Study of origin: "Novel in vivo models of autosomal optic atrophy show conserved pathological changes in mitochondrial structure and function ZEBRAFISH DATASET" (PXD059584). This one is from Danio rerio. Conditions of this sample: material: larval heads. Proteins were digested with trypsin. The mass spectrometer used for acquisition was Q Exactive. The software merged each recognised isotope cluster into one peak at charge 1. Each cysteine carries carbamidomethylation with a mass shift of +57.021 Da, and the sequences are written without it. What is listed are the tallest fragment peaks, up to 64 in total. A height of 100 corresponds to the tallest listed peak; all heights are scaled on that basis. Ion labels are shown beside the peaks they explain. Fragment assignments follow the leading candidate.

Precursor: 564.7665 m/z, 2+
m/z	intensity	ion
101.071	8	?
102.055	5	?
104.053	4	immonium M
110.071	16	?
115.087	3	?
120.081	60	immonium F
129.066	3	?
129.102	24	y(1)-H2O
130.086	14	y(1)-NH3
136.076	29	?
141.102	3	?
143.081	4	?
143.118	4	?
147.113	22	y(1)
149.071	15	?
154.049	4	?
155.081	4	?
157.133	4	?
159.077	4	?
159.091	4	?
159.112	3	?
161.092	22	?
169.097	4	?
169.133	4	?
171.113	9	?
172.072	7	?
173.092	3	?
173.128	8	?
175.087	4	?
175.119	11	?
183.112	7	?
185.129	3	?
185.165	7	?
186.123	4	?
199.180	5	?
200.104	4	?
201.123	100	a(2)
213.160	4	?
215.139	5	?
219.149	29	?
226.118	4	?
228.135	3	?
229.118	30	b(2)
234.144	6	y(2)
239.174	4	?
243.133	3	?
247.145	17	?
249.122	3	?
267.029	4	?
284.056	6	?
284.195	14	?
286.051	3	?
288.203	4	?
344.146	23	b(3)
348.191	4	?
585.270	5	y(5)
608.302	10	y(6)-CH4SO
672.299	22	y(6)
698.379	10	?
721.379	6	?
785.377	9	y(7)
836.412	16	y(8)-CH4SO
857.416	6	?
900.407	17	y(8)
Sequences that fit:
- DLDLSGM[+15.9949]FSK | 99%
Mods: oxidation on M7
Molecular formula: C48H77N11O18S
Calculated mass: 1127.5169 Da
Mass error: +1.4 ppm
Intensity explained: 51%
Backbone bonds with an ion: 6 of 9
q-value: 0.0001
From protein: ER membrane protein complex subunit 3 (emc3, Q7SXW4)
Precursor neutral mass: 1127.518 Da
Stretches of unproven order: D1-L2, G6-F8